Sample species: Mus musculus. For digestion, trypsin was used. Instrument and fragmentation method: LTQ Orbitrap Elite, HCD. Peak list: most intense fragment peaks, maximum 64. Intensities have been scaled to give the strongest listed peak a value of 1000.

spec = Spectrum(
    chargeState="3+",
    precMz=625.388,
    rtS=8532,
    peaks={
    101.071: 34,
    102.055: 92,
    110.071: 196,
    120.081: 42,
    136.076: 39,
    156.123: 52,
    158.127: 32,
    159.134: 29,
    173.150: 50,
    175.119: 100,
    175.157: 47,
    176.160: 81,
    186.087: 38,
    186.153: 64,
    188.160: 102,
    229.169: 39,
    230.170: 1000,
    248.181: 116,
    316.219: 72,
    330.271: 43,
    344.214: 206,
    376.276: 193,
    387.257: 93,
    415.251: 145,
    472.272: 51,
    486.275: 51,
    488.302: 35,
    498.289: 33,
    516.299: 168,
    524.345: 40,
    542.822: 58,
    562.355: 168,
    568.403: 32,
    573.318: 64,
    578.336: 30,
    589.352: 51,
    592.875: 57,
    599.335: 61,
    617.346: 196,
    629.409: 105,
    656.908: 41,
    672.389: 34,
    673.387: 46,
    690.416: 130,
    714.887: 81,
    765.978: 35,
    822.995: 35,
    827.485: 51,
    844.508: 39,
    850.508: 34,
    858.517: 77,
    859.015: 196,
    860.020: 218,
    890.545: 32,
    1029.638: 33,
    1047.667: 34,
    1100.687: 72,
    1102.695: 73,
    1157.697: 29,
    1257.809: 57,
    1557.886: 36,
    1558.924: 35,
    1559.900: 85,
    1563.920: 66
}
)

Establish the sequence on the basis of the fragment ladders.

Converting the precursor at m/z 625.388 (3+) to neutral mass gives 1873.142 Da.

y ladder, read from the C-terminal end, beginning with water plus a proton (19.018):
y1 376.276: +357.258 = K(+229.16)
y2 562.355: +186.079 = W
y3 690.416: +128.061 = Q
y4 1047.667: +357.251 = K(+229.16)
y6 1257.809: +210.142 = a gap (could be L/I + P, in either order)
Delta (MH+ - last y): 616.34 = residues left unassigned

Reading from the N-terminal end, the b series starts at a proton (1.007):
b1 344.214: +343.207 = N with the terminal +229.16
b2 415.251: +71.037 = A
b3 516.299: +101.048 = T
b4 617.346: +101.047 = T
b6 827.485: +210.139 = a gap (could be L/I + P, in either order)

That gives (+229.16)-NATT[gap 210.139]K(+229.16)QWK(+229.16); these steps do not settle the rest.

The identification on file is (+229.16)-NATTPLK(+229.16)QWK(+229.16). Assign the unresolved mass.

Gap 210.139 -> PL (210.137)
Calculated mass 1873.139 Da; observed 1873.142 Da.

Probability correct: 99%
Annotation: 230.170 = intact tag; 344.214 = b1; 617.346 = b4; 376.276 = y1; 516.299 = b3; 562.355 = y2; 415.251 = b2; 690.416 = y3; 629.409 = y6^2; 387.257 = a2; 316.219 = a1; 599.335 = b4-18; 1257.809 = y6; 592.875 = b7^2; 827.485 = b6; 589.352 = a4; 673.387 = y3-17; 656.908 = b8^2; 524.345 = y4^2; 765.978 = y9^2; 488.302 = a3; 1047.667 = y4; 101.071 = Q immonium; 498.289 = b3-18; 568.403 = int PLK(+229.16)